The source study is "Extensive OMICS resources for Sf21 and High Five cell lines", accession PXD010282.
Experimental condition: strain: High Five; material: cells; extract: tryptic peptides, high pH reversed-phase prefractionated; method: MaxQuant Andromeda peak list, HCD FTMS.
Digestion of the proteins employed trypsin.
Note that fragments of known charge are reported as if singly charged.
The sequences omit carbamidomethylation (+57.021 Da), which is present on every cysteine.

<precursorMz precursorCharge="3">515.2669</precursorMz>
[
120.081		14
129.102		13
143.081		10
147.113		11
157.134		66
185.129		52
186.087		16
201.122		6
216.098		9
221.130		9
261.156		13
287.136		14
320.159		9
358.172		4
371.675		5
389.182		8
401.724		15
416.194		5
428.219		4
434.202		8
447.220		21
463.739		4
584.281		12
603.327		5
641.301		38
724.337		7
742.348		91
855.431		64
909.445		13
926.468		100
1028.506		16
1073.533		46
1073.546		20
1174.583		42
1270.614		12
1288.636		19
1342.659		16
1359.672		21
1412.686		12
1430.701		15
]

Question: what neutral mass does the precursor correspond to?
Computed: 1542.779 Da. Method: (m/z − 1.00728) × 3.

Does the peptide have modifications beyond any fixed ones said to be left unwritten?
No reportable modification.

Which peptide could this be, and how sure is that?
1. LAANTFAITGHGENK, secure

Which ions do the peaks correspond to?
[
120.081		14 [imm F]
129.102		13 [y1-18]
143.081		10 [internal-AA]
147.113		11 [y1]
157.134		66 [a2]
185.129		52 [b2]
186.087		16 [internal-AN]
201.122		6 [n/a]
216.098		9 [internal-NT]
221.130		9 [n/a]
261.156		13 [y2]
287.136		14 [internal-ANT]
320.159		9 [internal-TFA]
358.172		4 [internal-AANT]
371.675		5 [y7^2]
389.182		8 [n/a]
401.724		15 [n/a]
416.194		5 [n/a]
428.219		4 [y8^2]
434.202		8 [internal-ANTF]
447.220		21 [y4]
463.739		4 [y9^2]
584.281		12 [y5]
603.327		5 [n/a]
641.301		38 [y6]
724.337		7 [y7-18]
742.348		91 [y7]
855.431		64 [y8]
909.445		13 [y9-17]
926.468		100 [y9]
1028.506		16 [n/a]
1073.533		46 [y10]
1073.546		20 [n/a]
1174.583		42 [y11]
1270.614		12 [y12-18]
1288.636		19 [y12]
1342.659		16 [n/a]
1359.672		21 [y13]
1412.686		12 [y14-18]
1430.701		15 [y14]
]

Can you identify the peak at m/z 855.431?
It is y8 at m/z 855.431: the last 8 residues (ITGHGENK), charge 1+.